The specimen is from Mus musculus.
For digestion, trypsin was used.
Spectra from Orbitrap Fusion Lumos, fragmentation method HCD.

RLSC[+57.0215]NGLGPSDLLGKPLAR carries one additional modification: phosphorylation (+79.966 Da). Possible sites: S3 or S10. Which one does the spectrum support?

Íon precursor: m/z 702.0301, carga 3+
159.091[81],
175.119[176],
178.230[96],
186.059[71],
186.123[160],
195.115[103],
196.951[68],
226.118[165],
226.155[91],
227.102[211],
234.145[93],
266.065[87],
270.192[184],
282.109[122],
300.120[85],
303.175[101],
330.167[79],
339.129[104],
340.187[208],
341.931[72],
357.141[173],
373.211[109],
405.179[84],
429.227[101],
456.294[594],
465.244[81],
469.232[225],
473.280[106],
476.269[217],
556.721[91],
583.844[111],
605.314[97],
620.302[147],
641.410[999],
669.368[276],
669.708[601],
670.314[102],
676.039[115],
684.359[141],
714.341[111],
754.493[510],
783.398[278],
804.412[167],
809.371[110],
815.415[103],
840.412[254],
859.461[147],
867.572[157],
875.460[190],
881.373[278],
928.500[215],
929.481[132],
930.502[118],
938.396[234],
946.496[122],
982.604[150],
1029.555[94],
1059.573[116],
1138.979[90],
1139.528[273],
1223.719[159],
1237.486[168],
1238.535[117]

It is on S3, making the peptide RLS[+79.9663]C[+57.0215]NGLGPSDLLGKPLAR. When tested against b7 at 881.373, b8 at 938.396 and y12 at 1223.719, the placement at S3 holds and the placement at S10 does not.

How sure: confident, 99%
Annotated peaks:
| m/z | ion |
|---|---|
| 175.12 | y1 |
| 186.12 | internal GK |
| 226.16 | internal KP |
| 270.19 | b2 |
| 282.11 | internal PSD-18 |
| 300.12 | internal PSD |
| 357.14 | internal GPSD |
| 456.29 | y4 |
| 469.23 | b9-98(2+) |
| 583.84 | y11(2+) |
| 641.41 | y6 |
| 669.37 | precursor-98(3+) |
| 669.71 | precursor-98(3+) isotope |
| 670.31 | b6-98 |
| 754.49 | y7 |
| 783.40 | b7-98 |
| 840.41 | b8-98 |
| 867.57 | y8 |
| 881.37 | b7 |
| 938.40 | b8 |
| 982.60 | y9 |
| 1139.53 | b11-98 |
| 1223.72 | y12 |
| 1237.49 | b11 |